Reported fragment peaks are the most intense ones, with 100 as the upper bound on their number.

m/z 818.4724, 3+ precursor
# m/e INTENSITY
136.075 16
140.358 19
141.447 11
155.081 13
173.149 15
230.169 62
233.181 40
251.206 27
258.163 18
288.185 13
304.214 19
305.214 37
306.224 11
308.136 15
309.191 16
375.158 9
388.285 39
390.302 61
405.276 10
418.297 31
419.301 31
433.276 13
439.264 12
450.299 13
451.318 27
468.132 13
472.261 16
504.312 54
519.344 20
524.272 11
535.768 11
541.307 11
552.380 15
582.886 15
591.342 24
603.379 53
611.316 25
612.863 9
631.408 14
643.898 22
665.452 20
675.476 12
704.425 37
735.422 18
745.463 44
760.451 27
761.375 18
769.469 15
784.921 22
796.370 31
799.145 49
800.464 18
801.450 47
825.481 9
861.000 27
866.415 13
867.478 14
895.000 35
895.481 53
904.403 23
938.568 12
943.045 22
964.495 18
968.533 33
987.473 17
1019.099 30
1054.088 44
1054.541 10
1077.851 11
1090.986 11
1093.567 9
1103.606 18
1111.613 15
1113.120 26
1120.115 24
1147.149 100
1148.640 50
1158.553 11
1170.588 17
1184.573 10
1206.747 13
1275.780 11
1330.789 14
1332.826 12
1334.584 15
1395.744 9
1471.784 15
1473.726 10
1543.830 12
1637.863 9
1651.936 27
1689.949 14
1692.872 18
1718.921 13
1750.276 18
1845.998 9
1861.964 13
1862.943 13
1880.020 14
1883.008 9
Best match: (tmtpro)-ITSEGGDGATK(tmtpro)YITK(tmtpro)
Confidence: strong
Could also be: n/a
Formula: C90[13C]21H184N20[15N]6O34; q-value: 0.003; Source protein: Neurofilament medium polypeptide (NEFM, P07197); Organism: Homo sapiens
Fragment ions:
y1 451.318
y3 665.452
y8++ 745.463
b1 418.297
b2 519.344
b4 735.422
b7 964.495
b12++ 895.000
a1 390.302
imm Y 136.075
intact tag 305.214

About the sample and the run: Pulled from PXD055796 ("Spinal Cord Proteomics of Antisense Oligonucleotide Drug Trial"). Sampled organism(s): Homo sapiens. Proteolysis was carried out with trypsin. The measurements used Orbitrap Astral as the mass spectrometer and HCD for fragmentation.